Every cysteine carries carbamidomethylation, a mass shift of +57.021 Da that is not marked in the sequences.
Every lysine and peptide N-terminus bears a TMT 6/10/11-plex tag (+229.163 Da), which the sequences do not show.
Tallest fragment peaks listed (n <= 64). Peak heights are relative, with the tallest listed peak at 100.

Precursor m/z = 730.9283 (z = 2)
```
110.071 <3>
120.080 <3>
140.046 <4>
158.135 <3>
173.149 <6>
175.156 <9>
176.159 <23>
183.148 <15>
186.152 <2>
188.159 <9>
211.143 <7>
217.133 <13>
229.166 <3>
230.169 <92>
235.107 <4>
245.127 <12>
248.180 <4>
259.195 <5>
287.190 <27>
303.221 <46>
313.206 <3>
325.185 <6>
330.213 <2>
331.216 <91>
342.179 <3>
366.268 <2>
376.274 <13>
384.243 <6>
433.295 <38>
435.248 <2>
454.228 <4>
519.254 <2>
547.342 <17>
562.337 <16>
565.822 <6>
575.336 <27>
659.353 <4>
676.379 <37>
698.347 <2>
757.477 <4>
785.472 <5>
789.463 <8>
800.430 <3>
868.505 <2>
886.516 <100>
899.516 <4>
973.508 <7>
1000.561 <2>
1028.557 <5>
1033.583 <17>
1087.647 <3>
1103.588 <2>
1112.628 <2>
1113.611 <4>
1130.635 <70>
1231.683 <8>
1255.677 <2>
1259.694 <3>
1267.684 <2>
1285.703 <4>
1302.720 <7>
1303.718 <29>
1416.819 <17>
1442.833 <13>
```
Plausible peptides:
- TPFPINEGK | 99%
PTMs: only the fixed ones
Molecular formula: C62[13C]8H111N13[15N]2O18
Calculated mass: 1459.8441 Da
Explained intensity: 76%
Protein match: Dolichyl-diphosphooligosaccharide--protein glycosyltransferase subunit 1 (NEMVEDRAFT_v1g241029, A7RVR9)
Protein's organism: Nematostella vectensis
Precursor neutral mass: 1459.842 Da
Residues the ladder does not order: none
Peaks accounted for: y(1) (376.274), y(2) (433.295), y(3) (562.337), y(4) (676.379), y(5) (789.463), y(6) (886.516), y(7) (1033.583), y(8) (1130.635), y(8) 2+ (565.822), b(1) (331.216), b(3) (575.336), b(5) (785.472), b(6) (899.516), b(7) (1028.557), y(4)-NH3 (659.353), y(6)-H2O (868.505), y(6)-NH3 2+ (435.248), y(8)-H2O (1112.628), y(8)-NH3 (1113.611), a(1) (303.221), a(3) (547.342), a(5) (757.477), a(7) (1000.561), internal PI-CO (183.148), internal PI (211.143), internal PF-CO (217.133), internal PF (245.127), internal PIN (325.185), internal PFP (342.179), internal PINE (454.228), internal PFPINE (698.347), immonium F (120.080), cleaved tag (230.169)

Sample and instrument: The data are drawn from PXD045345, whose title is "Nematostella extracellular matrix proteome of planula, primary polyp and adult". In terms of species, the sample is from Nematostella vectensis. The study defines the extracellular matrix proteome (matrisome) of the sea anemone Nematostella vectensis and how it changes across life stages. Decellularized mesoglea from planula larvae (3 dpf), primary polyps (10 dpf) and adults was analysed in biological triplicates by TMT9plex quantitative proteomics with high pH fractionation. Experimental condition: material: decellularized mesoglea (extracellular matrix). The protein sample was treated with trypsin for digestion. MS used: Q Exactive.